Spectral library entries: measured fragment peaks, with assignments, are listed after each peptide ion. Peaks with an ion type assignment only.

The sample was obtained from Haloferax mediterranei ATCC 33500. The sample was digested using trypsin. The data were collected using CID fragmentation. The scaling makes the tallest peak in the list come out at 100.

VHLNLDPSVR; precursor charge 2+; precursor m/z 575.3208
70.06	11	immonium P
72.08	22	immonium V
86.10	19	immonium L/I
110.07	39	immonium H
209.14	36	a2+
237.13	83	b2+
274.18	12	y2+
350.22	13	b3+
458.27	100	y4+
464.26	18	b4+
525.78	12	y9++
566.80	11	precursor-NH3++
692.37	21	b6+
800.42	25	y7+
913.51	29	y8+
Estimated probability: 99%